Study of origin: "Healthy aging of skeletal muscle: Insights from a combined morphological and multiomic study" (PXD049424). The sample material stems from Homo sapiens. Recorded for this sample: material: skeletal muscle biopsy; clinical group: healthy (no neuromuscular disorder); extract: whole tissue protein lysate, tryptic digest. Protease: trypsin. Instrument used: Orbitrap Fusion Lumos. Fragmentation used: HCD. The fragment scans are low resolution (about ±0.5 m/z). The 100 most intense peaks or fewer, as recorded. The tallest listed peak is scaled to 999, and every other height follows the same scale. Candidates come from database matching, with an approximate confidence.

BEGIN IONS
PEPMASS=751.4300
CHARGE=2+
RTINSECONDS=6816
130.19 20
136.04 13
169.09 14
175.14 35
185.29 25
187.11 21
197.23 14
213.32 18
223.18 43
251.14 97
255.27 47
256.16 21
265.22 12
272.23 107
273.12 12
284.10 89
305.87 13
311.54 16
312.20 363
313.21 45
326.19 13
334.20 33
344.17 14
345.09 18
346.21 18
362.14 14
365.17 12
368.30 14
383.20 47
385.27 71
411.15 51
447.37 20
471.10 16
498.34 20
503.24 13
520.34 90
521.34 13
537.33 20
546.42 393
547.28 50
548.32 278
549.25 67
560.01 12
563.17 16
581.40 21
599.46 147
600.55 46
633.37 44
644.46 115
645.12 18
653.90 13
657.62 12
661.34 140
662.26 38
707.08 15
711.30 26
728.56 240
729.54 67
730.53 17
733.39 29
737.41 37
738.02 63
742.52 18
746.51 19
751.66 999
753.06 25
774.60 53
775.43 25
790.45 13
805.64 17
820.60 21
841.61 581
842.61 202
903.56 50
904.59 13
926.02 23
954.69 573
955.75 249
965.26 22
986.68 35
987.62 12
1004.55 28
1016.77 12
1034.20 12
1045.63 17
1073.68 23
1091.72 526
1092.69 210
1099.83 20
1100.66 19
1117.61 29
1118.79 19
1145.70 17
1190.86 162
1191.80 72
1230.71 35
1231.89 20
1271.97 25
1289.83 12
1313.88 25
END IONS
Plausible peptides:
  (fo)-WPVHLLETLLPR, probability 0.85
Chemical formula: C72H112N18O17
Precursor error: +0.1 ppm
Measured neutral mass: 1500.845 Da
Stretches of unproven order: none
Peak identities: {"841.61": "y7", "954.69": "y8", "1091.72": "y9", "546.42": "y9^2+", "312.20": "b2", "548.32": "b4", "955.75": "y8 M+1", "728.56": "y6", "1092.69": "y9 M+1", "842.61": "y7 M+1", "1190.86": "y10", "599.46": "y5", "661.34": "b5", "644.46": "y11^2+", "272.23": "y2", "520.34": "a4", "284.10": "a2", "1191.80": "y10 M+1", "385.27": "y3", "549.25": "b4 M+1", "729.54": "y6 M+1", "774.60": "b6", "411.15": "b3", "903.56": "b7", "383.20": "a3", "255.27": "y2-17", "600.55": "y5 M+1", "633.37": "a5", "662.26": "b5 M+1", "175.14": "y1", "1230.71": "b10", "1117.61": "b9", "1004.55": "b8", "775.43": "b6 M+1", "1073.68": "y9-18", "187.11": "a1", "581.40": "y5-18", "1231.89": "b10 M+1", "498.34": "y4", "1118.79": "b9 M+1", "746.51": "a6", "742.52": "prec-18^2+", "368.30": "y3-17", "904.59": "b7 M+1"}